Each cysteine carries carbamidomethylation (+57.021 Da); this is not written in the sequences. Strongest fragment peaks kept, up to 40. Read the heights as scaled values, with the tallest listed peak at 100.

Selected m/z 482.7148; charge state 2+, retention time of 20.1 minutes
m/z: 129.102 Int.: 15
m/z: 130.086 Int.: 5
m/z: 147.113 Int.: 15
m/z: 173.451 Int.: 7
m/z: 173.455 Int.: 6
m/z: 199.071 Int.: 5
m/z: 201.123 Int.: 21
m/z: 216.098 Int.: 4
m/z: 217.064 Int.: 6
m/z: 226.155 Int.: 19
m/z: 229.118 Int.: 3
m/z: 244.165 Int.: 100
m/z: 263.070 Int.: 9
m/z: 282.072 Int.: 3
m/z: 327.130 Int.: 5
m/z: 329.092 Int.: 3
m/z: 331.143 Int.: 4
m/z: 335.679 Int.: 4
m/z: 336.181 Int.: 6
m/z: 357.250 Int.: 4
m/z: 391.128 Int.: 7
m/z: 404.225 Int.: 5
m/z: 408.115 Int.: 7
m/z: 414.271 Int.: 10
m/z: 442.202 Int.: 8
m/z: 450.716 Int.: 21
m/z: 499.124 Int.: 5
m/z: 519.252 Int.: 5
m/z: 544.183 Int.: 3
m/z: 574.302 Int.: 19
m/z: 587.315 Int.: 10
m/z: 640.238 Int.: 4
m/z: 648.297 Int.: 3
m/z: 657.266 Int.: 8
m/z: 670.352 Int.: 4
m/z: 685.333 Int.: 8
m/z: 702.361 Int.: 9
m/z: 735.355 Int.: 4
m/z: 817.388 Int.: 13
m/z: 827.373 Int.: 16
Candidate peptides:
  M[+15.9949]DQCGLPK [firm, 99%]
Modifications: oxidation on M1
Molecular formula: C38H65N11O14S2
Calculated monoisotopic mass: 963.4154 Da
Precursor error: -0.4 ppm
Share of listed intensity explained: 68%
Bonds covered: 7 of 7
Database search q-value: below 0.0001
From protein: DNA-directed RNA polymerase subunit beta' (rpoC, A0AA86AKX5)
Protein positions: 373-380
Organism: Sulfurospirillum multivorans
Assigned peaks:
m/z: 129.102 Int.: 15 [y1-H2O]
m/z: 130.086 Int.: 5 [y1-NH3]
m/z: 147.113 Int.: 15 [y1]
m/z: 173.451 Int.: 7 [unassigned]
m/z: 173.455 Int.: 6 [unassigned]
m/z: 199.071 Int.: 5 [b2-CH4SO]
m/z: 201.123 Int.: 21 [unassigned]
m/z: 216.098 Int.: 4 [unassigned]
m/z: 217.064 Int.: 6 [unassigned]
m/z: 226.155 Int.: 19 [y2-H2O]
m/z: 229.118 Int.: 3 [unassigned]
m/z: 244.165 Int.: 100 [y2]
m/z: 263.070 Int.: 9 [b2]
m/z: 282.072 Int.: 3 [unassigned]
m/z: 327.130 Int.: 5 [b3-CH4SO]
m/z: 329.092 Int.: 3 [unassigned]
m/z: 331.143 Int.: 4 [int(CGL)]
m/z: 335.679 Int.: 4 [unassigned]
m/z: 336.181 Int.: 6 [unassigned]
m/z: 357.250 Int.: 4 [y3]
m/z: 391.128 Int.: 7 [b3]
m/z: 404.225 Int.: 5 [unassigned]
m/z: 408.115 Int.: 7 [unassigned]
m/z: 414.271 Int.: 10 [y4]
m/z: 442.202 Int.: 8 [unassigned]
m/z: 450.716 Int.: 21 [precursor-CH4SO 2+]
m/z: 499.124 Int.: 5 [unassigned]
m/z: 519.252 Int.: 5 [unassigned]
m/z: 544.183 Int.: 3 [b5-CH4SO]
m/z: 574.302 Int.: 19 [y5]
m/z: 587.315 Int.: 10 [unassigned]
m/z: 640.238 Int.: 4 [unassigned]
m/z: 648.297 Int.: 3 [unassigned]
m/z: 657.266 Int.: 8 [b6-CH4SO]
m/z: 670.352 Int.: 4 [unassigned]
m/z: 685.333 Int.: 8 [y6-NH3]
m/z: 702.361 Int.: 9 [y6]
m/z: 735.355 Int.: 4 [unassigned]
m/z: 817.388 Int.: 13 [y7]
m/z: 827.373 Int.: 16 [unassigned]

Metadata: The study covers Sulfurospirillum multivorans and Sulfurospirillum cavolei NBRC 109482. The sample: material: cells; extract: crude extract, short SDS gel cleanup. Proteolysis was carried out with trypsin. The spectra come from Orbitrap Fusion, and fragmentation was by HCD.